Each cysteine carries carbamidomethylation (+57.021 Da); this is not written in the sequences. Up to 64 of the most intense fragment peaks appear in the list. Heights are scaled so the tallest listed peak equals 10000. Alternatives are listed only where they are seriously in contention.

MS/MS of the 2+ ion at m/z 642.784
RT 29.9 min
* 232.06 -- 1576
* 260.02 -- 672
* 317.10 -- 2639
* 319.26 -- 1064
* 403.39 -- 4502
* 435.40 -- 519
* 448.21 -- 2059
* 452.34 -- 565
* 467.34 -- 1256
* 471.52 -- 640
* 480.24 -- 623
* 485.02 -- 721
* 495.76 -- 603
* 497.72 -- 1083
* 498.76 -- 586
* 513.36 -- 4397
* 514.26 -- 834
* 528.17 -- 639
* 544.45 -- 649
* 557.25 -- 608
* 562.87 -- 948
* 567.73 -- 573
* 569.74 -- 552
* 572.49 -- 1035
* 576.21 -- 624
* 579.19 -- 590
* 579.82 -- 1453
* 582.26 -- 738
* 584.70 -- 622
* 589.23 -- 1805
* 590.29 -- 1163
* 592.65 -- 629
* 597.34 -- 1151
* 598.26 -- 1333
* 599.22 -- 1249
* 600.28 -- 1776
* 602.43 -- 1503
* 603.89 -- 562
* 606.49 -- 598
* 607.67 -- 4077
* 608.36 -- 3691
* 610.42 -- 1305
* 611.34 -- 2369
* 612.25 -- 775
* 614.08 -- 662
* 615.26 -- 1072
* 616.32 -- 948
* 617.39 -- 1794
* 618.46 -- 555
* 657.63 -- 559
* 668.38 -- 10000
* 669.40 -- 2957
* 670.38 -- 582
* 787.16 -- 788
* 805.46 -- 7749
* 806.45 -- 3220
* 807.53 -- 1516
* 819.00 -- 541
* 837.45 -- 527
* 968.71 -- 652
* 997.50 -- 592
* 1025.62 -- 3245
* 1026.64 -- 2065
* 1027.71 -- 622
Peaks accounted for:
ion	m/z
a2	232.06
b2	260.02
b3	317.10
y6(2+)	403.39
y3	448.21
a4	452.34
b4	480.24
y7(2+)	485.02
y8(2+)	513.36
y9(2+)	562.87
y4	611.34
y4 M+1	612.25
b5	617.39
b5 M+1	618.46
y5	668.38
y5 M+1	669.40
y6	805.46
y6 M+1	806.45
b7	837.45
b8	997.50
y8	1025.62
y8 M+1	1026.64
Proposed peptide: CVGYHGYCIR (99%)
Chemical formula: C55H81N17O15S2
Intensity explained: 56%
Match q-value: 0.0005
Observed mass: 1283.553 Da

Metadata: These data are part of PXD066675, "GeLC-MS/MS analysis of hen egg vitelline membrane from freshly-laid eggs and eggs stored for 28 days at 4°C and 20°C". Derived from Gallus gallus. Experimental condition: strain: Lohmann Tradition laying hens; material: egg vitelline membrane; time: 0 days (freshly laid); treatment: none (freshly laid). Proteins were proteolysed with trypsin. Spectra from LTQ Orbitrap Velos. MS2 resolution: low (0.5 m/z tolerance).